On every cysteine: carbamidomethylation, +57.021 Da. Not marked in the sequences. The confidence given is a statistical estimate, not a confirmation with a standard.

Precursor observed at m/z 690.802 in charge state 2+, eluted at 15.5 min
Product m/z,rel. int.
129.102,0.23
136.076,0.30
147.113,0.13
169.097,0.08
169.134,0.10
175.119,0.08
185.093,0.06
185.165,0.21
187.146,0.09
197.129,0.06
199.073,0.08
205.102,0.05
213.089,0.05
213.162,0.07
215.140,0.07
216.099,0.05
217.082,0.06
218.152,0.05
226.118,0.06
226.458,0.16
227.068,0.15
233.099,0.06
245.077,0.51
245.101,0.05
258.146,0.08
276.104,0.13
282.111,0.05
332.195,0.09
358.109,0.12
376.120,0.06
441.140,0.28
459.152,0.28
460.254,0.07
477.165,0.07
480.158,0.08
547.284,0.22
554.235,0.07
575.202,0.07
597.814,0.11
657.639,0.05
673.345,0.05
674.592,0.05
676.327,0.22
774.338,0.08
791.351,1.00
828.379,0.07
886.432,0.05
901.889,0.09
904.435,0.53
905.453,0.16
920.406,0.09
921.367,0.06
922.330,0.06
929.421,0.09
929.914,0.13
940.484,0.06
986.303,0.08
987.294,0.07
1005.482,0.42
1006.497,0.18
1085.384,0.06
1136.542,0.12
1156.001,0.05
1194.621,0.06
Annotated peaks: 791.351 -> y7 | 904.435 -> y8 | 245.077 -> b2 | 1005.482 -> y9 | 459.152 -> b4-H2O | 129.102 -> y1-H2O | 547.284 -> y5 | 676.327 -> y6 | 227.068 -> b2-H2O | 147.113 -> y1 | 1136.542 -> y10 | 358.109 -> b3-H2O | 332.195 -> y3 | 187.146 -> TL-CO internal | 774.338 -> y7-NH3 | 477.165 -> b4 | 215.140 -> TL internal | 460.254 -> y4 | 921.367 -> b8 | 376.120 -> b3 | 217.082 -> a2 | 197.129 -> TL-H2O internal | 216.099 -> SQ internal | 886.432 -> y8-H2O | 218.152 -> y2
Hits:
- EDMTLDESQNAK - 99%
Modified residues: none | Chemical formula: C54H89N15O25S | Precursor neutral mass: 1379.589 Da | Stretches of unproven order: E1-D2

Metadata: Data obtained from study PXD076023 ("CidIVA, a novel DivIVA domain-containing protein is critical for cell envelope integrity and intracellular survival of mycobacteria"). Conditions of this sample: organism: Mycobacterium smegmatis; material: cell lysate immunoprecipitate; treatment: anti-FLAG pull-down; time: 12 h growth. The peptides come from proteins digested with trypsin. These are HCD spectra acquired on orbitrap.